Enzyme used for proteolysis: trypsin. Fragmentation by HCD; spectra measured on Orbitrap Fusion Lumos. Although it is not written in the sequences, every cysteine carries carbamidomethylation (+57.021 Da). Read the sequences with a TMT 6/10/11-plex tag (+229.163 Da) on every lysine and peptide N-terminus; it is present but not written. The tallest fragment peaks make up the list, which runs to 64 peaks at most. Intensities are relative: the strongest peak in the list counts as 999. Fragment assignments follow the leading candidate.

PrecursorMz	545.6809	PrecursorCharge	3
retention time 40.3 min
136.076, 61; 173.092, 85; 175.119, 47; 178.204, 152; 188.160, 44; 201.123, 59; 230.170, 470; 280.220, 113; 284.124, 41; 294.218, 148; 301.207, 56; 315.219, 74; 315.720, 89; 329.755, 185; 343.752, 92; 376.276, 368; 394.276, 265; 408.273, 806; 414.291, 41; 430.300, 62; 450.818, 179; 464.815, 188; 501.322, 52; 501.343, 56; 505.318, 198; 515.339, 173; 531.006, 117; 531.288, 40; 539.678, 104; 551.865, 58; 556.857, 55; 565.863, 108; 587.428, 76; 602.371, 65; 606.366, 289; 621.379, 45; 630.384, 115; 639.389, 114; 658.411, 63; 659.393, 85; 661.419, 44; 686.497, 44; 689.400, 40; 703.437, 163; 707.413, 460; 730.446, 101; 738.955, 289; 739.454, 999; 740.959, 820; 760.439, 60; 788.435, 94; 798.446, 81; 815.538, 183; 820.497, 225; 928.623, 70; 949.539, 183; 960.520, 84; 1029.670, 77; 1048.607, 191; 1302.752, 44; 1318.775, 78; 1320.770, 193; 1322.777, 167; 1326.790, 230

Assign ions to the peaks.
376.28 (y1 +K) | 505.32 (y2 +E) | 606.37 (y3 +T) | 707.41 (y4 +T) | 820.50 (y5 +I) | 949.54 (y6 +E) | 1048.61 (y7 +V) | 587.43 (b1 +K) | 294.22 (b1++) | 686.50 (b2 +V) | 343.75 (b2++) | 815.54 (b3 +E) | 408.27 (b3++) | 928.62 (b4 +I) | 464.82 (b4++) | 1029.67 (b5 +T) | 515.34 (b5++) | 565.86 (b6++ +T) | 630.38 (b7++ +E) | 689.40 (y4-H2O) | 556.86 (b6-H2O++) | 621.38 (b7-H2O++) | 539.68 (prec-H2O+++) | 230.17 (tag ion)

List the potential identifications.
- KVEITTEK (confidence 0.99)

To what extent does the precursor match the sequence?
Error in ppm: -0.9 (calculated m/z 545.6814).